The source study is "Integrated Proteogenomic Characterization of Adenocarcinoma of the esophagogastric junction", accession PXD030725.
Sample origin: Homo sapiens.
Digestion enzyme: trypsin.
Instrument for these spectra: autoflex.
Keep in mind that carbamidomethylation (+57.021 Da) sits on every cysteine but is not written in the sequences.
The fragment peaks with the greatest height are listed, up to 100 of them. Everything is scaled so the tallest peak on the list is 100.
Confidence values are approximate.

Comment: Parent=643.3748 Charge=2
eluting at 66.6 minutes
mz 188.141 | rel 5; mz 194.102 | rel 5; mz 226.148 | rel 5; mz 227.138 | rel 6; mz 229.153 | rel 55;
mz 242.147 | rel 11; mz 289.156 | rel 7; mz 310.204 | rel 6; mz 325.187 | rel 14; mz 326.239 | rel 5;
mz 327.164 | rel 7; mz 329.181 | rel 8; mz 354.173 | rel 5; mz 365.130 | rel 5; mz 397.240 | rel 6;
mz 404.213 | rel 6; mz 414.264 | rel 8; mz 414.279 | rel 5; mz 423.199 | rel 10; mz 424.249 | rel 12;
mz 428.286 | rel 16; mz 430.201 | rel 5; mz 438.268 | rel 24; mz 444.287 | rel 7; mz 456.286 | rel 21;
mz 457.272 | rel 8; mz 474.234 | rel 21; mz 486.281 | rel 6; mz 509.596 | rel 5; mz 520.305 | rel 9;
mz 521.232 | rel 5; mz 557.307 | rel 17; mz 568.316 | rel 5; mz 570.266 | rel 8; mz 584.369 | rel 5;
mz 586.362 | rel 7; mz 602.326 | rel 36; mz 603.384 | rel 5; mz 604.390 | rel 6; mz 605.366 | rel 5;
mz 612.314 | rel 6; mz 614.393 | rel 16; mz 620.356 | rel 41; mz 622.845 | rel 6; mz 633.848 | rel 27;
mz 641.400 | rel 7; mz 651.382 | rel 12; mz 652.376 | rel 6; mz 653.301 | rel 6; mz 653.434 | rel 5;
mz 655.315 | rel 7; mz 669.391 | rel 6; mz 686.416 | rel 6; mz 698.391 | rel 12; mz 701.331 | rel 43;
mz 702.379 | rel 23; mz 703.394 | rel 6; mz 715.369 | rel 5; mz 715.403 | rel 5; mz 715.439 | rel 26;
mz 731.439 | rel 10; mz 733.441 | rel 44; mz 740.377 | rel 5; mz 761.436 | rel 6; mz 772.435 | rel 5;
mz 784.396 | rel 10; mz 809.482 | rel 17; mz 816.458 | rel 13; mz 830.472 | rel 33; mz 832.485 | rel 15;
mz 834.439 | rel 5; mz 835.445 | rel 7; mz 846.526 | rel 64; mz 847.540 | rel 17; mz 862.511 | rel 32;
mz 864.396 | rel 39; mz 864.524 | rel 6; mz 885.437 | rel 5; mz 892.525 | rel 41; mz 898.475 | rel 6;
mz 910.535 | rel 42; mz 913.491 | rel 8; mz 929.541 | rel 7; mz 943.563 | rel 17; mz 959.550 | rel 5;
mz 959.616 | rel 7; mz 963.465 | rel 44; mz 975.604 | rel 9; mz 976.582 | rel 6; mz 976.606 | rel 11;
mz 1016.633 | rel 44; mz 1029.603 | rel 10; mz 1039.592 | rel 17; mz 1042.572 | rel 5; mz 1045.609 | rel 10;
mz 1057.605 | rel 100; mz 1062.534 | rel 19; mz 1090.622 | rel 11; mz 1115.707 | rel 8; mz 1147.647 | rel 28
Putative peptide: AGLTLKPQTFPL - 99%
Mods: none
Theoretical neutral mass: 1284.7442 Da
Precursor error: -7.1 ppm
Explained intensity: 33%
Bond coverage: 7 of 11
Observed mass: 1284.735 Da
Termini: one end was not made by the enzyme
Residues the ladder does not order: A1-L3, P7-Q8, P11-L12
Fragment annotation:
229.153	y2
242.147	b3
325.187	b4-H2O
327.164	int(PQT)
428.286	a5
438.268	b5-H2O
456.286	b5
474.234	int(PQTF)
520.305	b10-H2O 2+
584.369	b6
702.379	y6
809.482	b8
830.472	y7
892.525	b9-H2O
910.535	b9
943.563	y8
1029.603	a10
1039.592	b10-H2O
1057.605	b10